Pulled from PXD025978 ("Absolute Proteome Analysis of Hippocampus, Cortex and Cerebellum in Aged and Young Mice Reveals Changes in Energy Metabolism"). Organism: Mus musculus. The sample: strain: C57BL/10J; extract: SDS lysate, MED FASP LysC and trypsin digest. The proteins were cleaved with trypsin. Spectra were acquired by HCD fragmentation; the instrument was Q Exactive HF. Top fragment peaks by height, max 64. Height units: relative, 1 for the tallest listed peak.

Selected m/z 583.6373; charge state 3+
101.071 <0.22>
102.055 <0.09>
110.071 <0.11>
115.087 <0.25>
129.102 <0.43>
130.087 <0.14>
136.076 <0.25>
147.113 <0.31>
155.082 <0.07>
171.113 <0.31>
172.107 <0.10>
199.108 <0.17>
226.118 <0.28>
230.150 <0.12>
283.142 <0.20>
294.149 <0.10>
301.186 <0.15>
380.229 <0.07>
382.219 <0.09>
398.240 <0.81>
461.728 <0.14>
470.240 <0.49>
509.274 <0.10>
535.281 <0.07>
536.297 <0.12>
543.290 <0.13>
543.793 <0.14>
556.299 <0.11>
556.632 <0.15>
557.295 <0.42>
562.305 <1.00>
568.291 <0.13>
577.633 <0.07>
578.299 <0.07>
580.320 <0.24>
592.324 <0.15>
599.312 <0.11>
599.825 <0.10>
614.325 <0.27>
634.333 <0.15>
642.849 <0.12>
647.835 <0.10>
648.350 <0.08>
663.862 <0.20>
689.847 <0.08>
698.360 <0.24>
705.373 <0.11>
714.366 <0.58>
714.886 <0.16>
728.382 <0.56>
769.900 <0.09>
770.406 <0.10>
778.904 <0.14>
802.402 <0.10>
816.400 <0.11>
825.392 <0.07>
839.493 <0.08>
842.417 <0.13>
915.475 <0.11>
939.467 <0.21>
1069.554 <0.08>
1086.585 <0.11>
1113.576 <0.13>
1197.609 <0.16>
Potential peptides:
1. LRGTADVTRDLQEM[+15.9949]K (0.90)
PTMs: oxidation on M14 | Elemental formula: C71H125N23O26S | Theoretical neutral mass: 1747.8887 Da | Matched intensity: 34% | Cleavages seen: 6 of 14 | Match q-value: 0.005 | Source protein: Solute carrier family 2, facilitated glucose transporter member 1 (Slc2a1, P17809) | Protein positions: 231-245 | Organism: Mus musculus | Order not shown by the fragments: L1-D6, V7-D10
Peak annotations:
147.113 y1
294.149 y2
568.291 y9^2
614.325 b6
543.290 b10^2
599.825 b11^2
663.862 b12^2
728.382 b13^2
129.102 y1-18
130.087 y1-17
230.150 y2-64
536.297 y9-64^2
562.305 precursor-64^3
577.633 precursor-18^3
101.071 imm. Q
102.055 imm. E
543.793 b10^2 M+1
Likely co-fragmented peptide: TPPQRPPPQGGPGQPQGMQPPGK (4+), giving b2 199.108, y3 301.186, y4 398.240, b5 580.320, y7 714.366, y8 842.417, y9 939.467, b11 1113.576